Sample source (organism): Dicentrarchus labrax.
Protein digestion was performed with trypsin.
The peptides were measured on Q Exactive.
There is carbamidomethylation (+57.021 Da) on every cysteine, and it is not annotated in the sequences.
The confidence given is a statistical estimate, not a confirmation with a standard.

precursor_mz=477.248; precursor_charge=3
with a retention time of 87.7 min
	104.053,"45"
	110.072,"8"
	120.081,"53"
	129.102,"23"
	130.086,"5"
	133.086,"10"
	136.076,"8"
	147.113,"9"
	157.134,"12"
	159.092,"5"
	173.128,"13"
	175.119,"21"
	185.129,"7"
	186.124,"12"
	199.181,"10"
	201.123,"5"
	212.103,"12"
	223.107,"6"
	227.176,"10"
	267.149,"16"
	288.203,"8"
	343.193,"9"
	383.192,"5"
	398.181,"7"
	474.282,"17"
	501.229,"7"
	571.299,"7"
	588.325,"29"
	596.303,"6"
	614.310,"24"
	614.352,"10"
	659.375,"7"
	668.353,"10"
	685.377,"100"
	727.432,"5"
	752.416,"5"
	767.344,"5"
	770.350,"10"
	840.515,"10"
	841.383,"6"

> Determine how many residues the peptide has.
Peptide length = 12 residues.

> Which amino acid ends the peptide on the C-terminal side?
R, arginine.

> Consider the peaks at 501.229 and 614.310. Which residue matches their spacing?
The match is leucine or isoleucine (L/I): gap 113.081, residue mass 113.084.

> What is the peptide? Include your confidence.
1. GKEN(+0.98)ALMPNWLR (prob. 95%)

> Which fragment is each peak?
685.377 [y5], 104.053 [M immonium], 588.325 [y4], 614.310 [b6], 175.119 [y1], 474.282 [y3], 157.134 [AL-CO internal], 186.124 [b2], 212.103 [PN internal], 668.353 [y5-NH3], 343.193 [y5 2+], 288.203 [y2], 398.181 [PNW internal], 501.229 [b5], 571.299 [y4-NH3], 185.129 [AL internal], 596.303 [b6-H2O], 159.092 [W immonium]

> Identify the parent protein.
Fumarylacetoacetase (fah, A0A8C4GL82), residues 143 to 154.

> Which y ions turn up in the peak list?
y1, y2, y3, y4 and y5.